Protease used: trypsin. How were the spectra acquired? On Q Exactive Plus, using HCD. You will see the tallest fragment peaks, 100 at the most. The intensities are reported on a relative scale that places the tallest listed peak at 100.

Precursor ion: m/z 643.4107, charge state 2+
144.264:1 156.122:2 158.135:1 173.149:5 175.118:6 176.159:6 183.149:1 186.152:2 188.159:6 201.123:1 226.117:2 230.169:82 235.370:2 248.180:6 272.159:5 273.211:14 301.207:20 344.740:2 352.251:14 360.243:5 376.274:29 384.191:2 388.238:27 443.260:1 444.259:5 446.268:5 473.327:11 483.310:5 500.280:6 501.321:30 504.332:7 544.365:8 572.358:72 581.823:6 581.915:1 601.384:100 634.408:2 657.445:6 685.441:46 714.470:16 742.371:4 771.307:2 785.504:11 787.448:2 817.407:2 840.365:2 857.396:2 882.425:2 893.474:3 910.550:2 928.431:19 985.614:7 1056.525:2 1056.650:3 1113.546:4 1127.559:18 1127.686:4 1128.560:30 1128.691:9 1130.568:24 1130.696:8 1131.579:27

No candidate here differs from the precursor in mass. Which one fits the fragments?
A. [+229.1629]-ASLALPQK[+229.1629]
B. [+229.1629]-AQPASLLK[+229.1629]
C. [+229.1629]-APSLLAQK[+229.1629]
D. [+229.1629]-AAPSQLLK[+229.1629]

The answer is A.

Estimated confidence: 99%
Assigned peaks: 201.123 is int SL | 226.117 is int PQ | 230.169 is whole tag | 272.159 is int SLA | 273.211 is a1 | 301.207 is b1 | 360.243 is a2 | 376.274 is y1 | 388.238 is b2 | 473.327 is a3 | 483.310 is b3-H2O | 501.321 is b3 | 504.332 is y2 | 544.365 is a4 | 572.358 is b4 | 601.384 is y3 | 634.408 is prec-H2O++ | 657.445 is a5 | 685.441 is b5 | 714.470 is y4 | 785.504 is y5 | 910.550 is b7 | 985.614 is y7